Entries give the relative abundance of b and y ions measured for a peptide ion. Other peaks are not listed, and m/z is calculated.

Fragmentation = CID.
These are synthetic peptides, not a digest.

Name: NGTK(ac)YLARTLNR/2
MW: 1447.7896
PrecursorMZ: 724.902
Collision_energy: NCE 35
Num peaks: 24
273.119 4 b3
289.162 8 y2
365.720 2 y6^2+
402.246 12 y3
422.262 3 y7^2+
443.225 9 b4
473.759 1 b8^2+
503.294 67 y4
524.283 6 b9^2+
580.825 14 b10^2+
588.846 25 y9^2+
606.288 10 b5
637.846 6 b11^2+
639.370 20 y10^2+
659.395 15 y5
667.881 30 y11^2+
790.409 5 b7
843.516 5 y7
946.510 52 b8
1006.579 5 y8
1047.558 12 b9
1160.642 30 b10
1176.685 2 y9
1274.685 100 b11

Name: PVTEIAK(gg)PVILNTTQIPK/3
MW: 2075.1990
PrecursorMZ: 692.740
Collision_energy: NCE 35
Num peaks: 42
197.128 5 b2
243.158 5 y4^2+
244.166 36 y2
298.176 15 b3
344.205 9 y6^2+
357.250 15 y3
401.227 2 y7^2+
427.219 50 b4
457.769 7 y8^2+
475.769 4 b8^2+
485.308 10 y4
514.311 8 y9^2+
525.303 28 b9^2+
540.303 56 b5
563.845 8 y10^2+
581.845 46 b10^2+
586.356 31 y5
611.340 54 b6
612.372 76 y11^2+
638.387 31 b11^2+
687.404 3 y6
733.440 40 y12^2+
745.932 6 b13^2+
768.959 34 y13^2+
796.456 8 b14^2+
801.446 100 y7
825.501 28 y14^2+
853.478 66 b7
860.486 13 b15^2+
890.022 13 y15^2+
914.531 95 y8
917.028 31 b16^2+
940.546 89 y16^2+
950.531 22 b8
965.554 4 b17^2+
990.080 7 y17^2+
1027.615 40 y9
1049.599 13 b9
1126.683 5 y10
1162.683 11 b10
1223.736 56 y11
1275.767 3 b11

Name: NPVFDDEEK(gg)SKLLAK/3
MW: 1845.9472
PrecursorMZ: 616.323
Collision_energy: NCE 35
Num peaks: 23
212.103 7 b2
218.150 1 y2
311.171 18 b3
331.234 3 y3
444.318 4 y4
451.295 5 y7^2+
458.240 5 b4
515.816 7 y8^2+
572.413 19 y5
573.267 11 b5
580.338 21 y9^2+
594.762 5 b9^2+
637.851 14 y10^2+
659.445 4 y6
688.294 11 b6
695.365 42 y11^2+
702.326 1 b11^2+
768.899 100 y12^2+
815.410 4 b13^2+
817.336 10 b7
818.433 59 y13^2+
850.928 7 b14^2+
866.959 25 y14^2+

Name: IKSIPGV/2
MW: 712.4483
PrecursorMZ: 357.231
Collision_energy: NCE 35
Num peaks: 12
118.086 3 y1
175.108 6 y2
242.186 24 b2
272.160 100 y3
298.692 1 b6^2+
329.218 5 b3
385.245 2 y4
442.302 40 b4
472.277 12 y5
539.355 4 b5
596.377 10 b6
600.372 14 y6

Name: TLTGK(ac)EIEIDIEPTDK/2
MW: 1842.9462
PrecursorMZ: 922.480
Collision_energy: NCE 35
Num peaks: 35
316.187 2 b3
363.187 3 y3
373.208 6 b4
457.745 4 b8^2+
460.240 100 y4
543.314 10 b5
571.801 5 b10^2+
589.283 49 y5
628.343 1 b11^2+
651.327 1 y11^2+
672.356 12 b6
702.367 28 y6
736.380 3 y12^2+
741.390 1 b13^2+
764.891 6 y13^2+
785.440 20 b7
791.914 2 b14^2+
815.415 64 y14^2+
817.394 94 y7
871.957 2 y15^2+
914.483 5 b8
930.478 30 y8
1027.567 35 b9
1059.520 91 y9
1142.594 28 b10
1172.604 59 y10
1255.678 36 b11
1301.647 67 y11
1384.721 59 b12
1471.753 7 y12
1481.773 1 b13
1528.774 17 y13
1582.821 2 b14
1629.822 9 y14
1697.848 4 b15

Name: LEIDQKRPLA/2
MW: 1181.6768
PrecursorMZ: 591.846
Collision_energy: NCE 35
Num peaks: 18
243.134 22 b2
300.192 12 y3
356.218 3 b3
356.727 13 y6^2+
414.240 8 y7^2+
442.253 1 b7^2+
456.293 25 y4
471.245 100 b4
490.780 3 b8^2+
535.304 18 y9^2+
547.322 13 b9^2+
584.388 17 y5
599.304 2 b5
712.446 29 y6
727.398 3 b6
827.473 27 y7
883.500 21 b7
940.557 18 y8

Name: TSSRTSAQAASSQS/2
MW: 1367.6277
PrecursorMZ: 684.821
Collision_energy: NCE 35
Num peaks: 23
234.108 7 y2
321.140 9 y3
408.173 19 y4
445.720 2 b9^2+
479.210 15 y5
481.239 2 b10^2+
524.755 10 b11^2+
533.268 3 b5
547.265 2 y11^2+
550.247 28 y6
568.271 8 b12^2+
590.781 8 y12^2+
620.300 7 b6
632.300 100 b13^2+
634.297 3 y13^2+
691.337 4 b7
749.342 2 y8
819.396 55 b8
890.433 34 b9
961.470 96 b10
1048.502 43 b11
1093.523 4 y11
1135.534 21 b12

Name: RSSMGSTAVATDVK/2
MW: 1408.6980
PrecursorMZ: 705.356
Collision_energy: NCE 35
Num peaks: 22
246.181 19 y2
361.208 4 y3
389.679 4 b8^2+
439.213 6 b9^2+
462.213 8 b4
474.732 5 b10^2+
519.234 2 b5
525.256 2 b11^2+
533.293 13 y5
582.769 3 b12^2+
583.790 1 y12^2+
606.266 3 b6
632.361 6 y6
778.351 21 b8
804.446 1 y8
877.420 37 b9
948.457 19 b10
1049.504 9 b11
1164.531 100 b12
1166.572 3 y12
1253.604 3 y13
1263.600 26 b13